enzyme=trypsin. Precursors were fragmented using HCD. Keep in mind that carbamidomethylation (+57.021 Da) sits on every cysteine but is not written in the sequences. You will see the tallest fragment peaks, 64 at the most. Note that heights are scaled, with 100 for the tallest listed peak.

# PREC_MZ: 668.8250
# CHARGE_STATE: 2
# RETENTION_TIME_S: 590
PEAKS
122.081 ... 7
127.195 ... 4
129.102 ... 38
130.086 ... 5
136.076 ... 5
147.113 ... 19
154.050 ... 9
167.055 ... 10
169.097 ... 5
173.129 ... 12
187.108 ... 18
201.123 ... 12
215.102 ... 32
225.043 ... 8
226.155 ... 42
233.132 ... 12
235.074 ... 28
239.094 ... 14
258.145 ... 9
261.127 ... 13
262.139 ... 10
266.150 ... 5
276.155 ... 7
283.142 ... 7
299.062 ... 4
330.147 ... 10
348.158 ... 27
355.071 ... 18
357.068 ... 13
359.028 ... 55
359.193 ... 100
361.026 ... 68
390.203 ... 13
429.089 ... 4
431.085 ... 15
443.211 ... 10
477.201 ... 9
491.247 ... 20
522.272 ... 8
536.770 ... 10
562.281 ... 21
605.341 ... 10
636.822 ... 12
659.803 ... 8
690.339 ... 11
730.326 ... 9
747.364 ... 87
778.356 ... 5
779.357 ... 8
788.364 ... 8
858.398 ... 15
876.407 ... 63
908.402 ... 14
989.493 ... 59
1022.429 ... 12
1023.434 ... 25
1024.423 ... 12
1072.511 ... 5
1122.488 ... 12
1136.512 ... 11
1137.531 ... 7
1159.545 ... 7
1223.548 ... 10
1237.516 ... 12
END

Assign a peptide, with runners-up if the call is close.
ISM(ox)LEGQATNEK, probability 99%

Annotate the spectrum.
147.113 [y1 +K]; 276.155 [y2 +E]; 390.203 [y3 +N]; 491.247 [y4 +T]; 562.281 [y5 +A]; 690.339 [y6 +Q]; 747.364 [y7 +G]; 876.407 [y8 +E]; 989.493 [y9 +L]; 1136.512 [y10 +M(ox)]; 1223.548 [y11 +S]; 201.123 [b2 +IS]; 348.158 [b3 +M(ox)]; 129.102 [y1-18]; 130.086 [y1-17]; 258.145 [y2-18]; 730.326 [y7-17]; 858.398 [y8-18]; 330.147 [b3-18]; 173.129 [a2]; 636.822 [precursor-64^2]; 477.201 [int. SM(ox)LE]